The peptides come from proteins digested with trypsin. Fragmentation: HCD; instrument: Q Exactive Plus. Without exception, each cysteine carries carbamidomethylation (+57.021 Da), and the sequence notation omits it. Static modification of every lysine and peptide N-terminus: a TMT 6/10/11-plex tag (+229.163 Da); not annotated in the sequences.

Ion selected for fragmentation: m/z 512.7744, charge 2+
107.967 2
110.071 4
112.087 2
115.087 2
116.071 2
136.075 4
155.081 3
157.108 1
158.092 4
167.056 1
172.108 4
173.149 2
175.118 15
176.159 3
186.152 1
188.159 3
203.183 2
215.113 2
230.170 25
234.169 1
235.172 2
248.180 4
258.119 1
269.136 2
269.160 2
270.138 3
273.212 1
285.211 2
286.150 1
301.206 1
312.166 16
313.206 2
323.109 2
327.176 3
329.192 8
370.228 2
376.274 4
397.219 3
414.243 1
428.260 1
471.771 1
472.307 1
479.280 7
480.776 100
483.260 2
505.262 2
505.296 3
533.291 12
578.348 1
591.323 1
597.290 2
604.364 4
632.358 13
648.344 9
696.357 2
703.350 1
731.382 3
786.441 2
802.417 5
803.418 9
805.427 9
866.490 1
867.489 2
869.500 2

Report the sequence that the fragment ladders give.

With a charge of 2+, the precursor at m/z 512.7744 amounts to 1023.534 Da as a neutral molecule.

y series read C-terminus first; origin at water plus a proton (19.018):
y1 175.118: +156.100 = R
y3 329.192: +154.074 = a gap consistent with G + P
y4 428.260: +99.068 = V
y5 591.323: +163.063 = Y
y6 648.344: +57.021 = G
How far from the last y ion to MH+? 376.20 = M(+15.99) with the terminal +229.16

The b series is read from the N-terminus and starts from a proton (1.007):
b? 597.290: +596.283 = a gap, left open
b? 696.357: +99.067 = V
Gap from the last b ion to MH+ - H2O: 310.17 = a gap, left open

Putting the steps together: M[+15.9949]GYV{154.074}R. This is not a full sequence.

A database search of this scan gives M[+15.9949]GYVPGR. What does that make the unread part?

PG accounts for the 154.074 gap (calc. 154.074).
Its calculated mass is 1023.537 Da, and the precursor gives 1023.534.

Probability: 99%
Peaks accounted for: {"175.118": "y1+", "329.192": "y3+", "428.260": "y4+", "591.323": "y5+", "648.344": "y6+", "597.290": "b3+", "696.357": "b4+", "157.108": "y1-H2O+", "158.092": "y1-NH3+", "215.113": "y2-NH3+", "312.166": "y3-NH3+", "370.228": "b2-CH4SO+", "533.291": "b3-CH4SO+", "632.358": "b4-CH4SO+", "480.776": "precursor-CH4SO++", "112.087": "imm. R-NH3", "136.075": "imm. Y", "230.170": "intact tag"}